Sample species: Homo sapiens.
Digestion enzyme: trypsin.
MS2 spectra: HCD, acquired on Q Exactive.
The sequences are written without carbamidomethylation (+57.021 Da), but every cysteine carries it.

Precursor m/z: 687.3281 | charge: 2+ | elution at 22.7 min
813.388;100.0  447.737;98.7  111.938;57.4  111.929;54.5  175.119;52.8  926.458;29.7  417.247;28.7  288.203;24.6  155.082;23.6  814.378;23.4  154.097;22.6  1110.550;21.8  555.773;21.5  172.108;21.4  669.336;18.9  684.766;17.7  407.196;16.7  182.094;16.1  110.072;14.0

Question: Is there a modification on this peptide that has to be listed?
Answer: Yes. To be listed: oxidation on M4.

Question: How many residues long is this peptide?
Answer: 12 residues in total.

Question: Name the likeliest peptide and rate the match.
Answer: QATM[Oxidation]LGSHDELR
Estimated confidence: secure, 99%

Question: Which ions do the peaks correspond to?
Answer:
| m/z | ion |
|---|---|
| 110.072 | H immonium |
| 172.108 | a2 |
| 175.119 | y1 |
| 182.094 | b2-H2O |
| 288.203 | y2 |
| 407.196 | y7²⁺ |
| 417.247 | y3 |
| 669.336 | y5 |
| 813.388 | y7 |
| 926.458 | y8 |
| 1110.550 | y10-CH4SO |

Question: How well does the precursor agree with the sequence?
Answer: The expected m/z is 687.3275, making the error +0.8 ppm.

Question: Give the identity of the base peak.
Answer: Identity of m/z 813.388: y7 - the last 7 residues (GSHDELR), charge 1+.

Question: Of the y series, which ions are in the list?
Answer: y1, y2, y3, y5, y7 and y8.

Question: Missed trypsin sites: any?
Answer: No.